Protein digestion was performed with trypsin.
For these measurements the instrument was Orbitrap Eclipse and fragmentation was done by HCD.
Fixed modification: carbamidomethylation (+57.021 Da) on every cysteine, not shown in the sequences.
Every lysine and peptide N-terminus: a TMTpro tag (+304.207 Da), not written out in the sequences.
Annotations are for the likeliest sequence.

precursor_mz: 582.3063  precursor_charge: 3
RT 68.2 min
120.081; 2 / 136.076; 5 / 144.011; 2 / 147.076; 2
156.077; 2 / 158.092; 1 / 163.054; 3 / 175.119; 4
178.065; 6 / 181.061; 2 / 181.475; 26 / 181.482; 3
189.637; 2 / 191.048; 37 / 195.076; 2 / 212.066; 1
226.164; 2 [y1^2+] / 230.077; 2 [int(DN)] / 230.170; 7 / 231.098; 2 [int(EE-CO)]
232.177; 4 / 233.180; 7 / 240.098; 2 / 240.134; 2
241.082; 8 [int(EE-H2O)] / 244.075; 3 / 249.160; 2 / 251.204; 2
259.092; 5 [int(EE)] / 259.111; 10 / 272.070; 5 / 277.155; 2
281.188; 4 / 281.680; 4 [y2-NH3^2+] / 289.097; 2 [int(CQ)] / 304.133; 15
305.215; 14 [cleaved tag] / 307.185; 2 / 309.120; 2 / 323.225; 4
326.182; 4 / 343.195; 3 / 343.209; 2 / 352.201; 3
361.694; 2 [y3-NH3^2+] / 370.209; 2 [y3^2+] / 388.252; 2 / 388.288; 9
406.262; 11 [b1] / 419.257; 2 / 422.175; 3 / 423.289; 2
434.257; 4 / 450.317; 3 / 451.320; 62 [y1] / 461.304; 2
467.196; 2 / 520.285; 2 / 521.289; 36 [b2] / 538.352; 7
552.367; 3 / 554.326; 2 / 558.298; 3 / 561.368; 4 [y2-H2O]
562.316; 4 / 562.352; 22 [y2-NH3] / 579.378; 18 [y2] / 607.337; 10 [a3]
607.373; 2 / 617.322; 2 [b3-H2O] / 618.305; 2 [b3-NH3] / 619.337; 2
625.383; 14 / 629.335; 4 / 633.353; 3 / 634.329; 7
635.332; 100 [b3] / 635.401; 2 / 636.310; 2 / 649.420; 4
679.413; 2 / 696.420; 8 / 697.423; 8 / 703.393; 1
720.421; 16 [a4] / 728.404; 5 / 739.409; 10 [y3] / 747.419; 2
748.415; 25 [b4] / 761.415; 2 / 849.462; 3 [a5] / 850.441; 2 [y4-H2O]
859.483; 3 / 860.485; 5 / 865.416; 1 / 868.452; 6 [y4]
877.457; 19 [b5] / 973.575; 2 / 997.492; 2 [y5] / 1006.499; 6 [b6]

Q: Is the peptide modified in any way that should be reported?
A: None.

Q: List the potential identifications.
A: TDNIEECQK, 99%

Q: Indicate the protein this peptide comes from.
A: Plasma kallikrein (Klkb1, P26262, Mus musculus), residues 131 to 139.